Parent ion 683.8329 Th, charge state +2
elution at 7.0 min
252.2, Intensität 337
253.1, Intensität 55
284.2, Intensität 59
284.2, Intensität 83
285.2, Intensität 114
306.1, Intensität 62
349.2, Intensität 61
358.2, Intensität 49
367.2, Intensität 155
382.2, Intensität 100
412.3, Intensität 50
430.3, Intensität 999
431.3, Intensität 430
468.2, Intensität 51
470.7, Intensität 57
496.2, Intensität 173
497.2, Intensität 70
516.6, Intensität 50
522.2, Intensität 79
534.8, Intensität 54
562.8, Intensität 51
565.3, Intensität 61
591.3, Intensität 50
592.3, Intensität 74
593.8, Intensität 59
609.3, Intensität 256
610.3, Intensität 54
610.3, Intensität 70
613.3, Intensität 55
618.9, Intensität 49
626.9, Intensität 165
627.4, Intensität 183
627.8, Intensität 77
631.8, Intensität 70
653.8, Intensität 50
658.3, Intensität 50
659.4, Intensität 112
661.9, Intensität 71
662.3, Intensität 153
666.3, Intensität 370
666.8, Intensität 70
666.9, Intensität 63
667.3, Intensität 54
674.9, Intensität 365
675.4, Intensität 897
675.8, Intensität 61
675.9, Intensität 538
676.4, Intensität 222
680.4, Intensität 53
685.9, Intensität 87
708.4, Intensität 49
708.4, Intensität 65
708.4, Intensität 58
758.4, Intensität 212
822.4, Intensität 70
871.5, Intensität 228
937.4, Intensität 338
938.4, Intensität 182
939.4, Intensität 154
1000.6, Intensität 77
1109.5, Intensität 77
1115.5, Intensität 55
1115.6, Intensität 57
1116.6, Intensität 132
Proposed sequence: NHDEIVNDPK[Carboxymethyl]K
Certainty: 0.70
Lower-ranked matches: none
Precursor neutral mass: 1365.651 Da
Assigned peaks: 252.2 (b2), 349.2 (b3-H2O), 367.2 (b3), 412.3 (y3-H2O), 430.3 (y3), 468.2 (a4), 496.2 (b4), 497.2 (b4 13C), 591.3 (b5-H2O), 592.3 (b5-NH3), 609.3 (b5), 610.3 (b5 13C), 626.9 (y10++), 659.4 (y5), 674.9 (p-H2O++), 680.4 (a6), 708.4 (b6), 758.4 (y6), 822.4 (b7), 871.5 (y7), 937.4 (b8), 938.4 (b8 13C), 1000.6 (y8), 1115.6 (y9)

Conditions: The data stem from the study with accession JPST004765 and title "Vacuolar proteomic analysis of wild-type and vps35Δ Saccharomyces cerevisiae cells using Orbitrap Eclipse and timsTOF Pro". This sample is of Saccharomyces cerevisiae origin. The sample: strain: BY4741; material: isolated vacuoles; genotype: vps35 deletion; time: stationary phase. Protease for the digest: trypsin. Fragment m/z values are accurate only to about 0.5.